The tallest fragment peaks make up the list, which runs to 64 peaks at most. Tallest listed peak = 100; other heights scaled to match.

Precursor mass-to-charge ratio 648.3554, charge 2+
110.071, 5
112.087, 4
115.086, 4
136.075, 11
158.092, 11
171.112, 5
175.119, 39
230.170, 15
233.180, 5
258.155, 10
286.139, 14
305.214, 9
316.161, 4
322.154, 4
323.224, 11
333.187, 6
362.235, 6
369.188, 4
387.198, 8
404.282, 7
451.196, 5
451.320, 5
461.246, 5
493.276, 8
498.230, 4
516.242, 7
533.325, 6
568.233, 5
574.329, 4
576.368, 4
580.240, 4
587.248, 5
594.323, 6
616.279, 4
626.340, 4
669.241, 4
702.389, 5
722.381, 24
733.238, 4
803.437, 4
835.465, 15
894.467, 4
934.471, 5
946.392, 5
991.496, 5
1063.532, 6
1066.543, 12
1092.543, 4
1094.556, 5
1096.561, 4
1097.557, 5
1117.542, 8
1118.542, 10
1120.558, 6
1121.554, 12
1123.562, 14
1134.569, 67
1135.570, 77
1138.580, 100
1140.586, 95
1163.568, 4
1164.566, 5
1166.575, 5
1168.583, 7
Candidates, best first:
- [TMTpro]-GMTQLQGTR, 99%
PTMs: a TMTpro tag on the N-terminus
Formula: C47[13C]7H95N15[15N]2O17S
Calculated monoisotopic mass: 1294.6988 Da
Precursor error: -2.0 ppm
Intensity explained: 21%
From protein: Collagen alpha-3(VI) chain (COL6A3, P12111)
Location: 2705-2713
Species: Homo sapiens
Identified fragments: 112.09 is imm R-NH3, 158.09 is y1-NH3, 175.12 is y1, 258.16 is y2-H2O, 305.21 is cleaved tag, 316.16 is y3-NH3, 333.19 is y3, 362.24 is b1, 461.25 is y4, 493.28 is b2, 574.33 is y5, 594.32 is b3, 702.39 is y6, 722.38 is b4, 803.44 is y7, 835.47 is b5, 934.47 is y8

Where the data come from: Sample species: Homo sapiens. The protease here was trypsin. The instrument was Orbitrap Exploris 480, and the fragmentation method was HCD.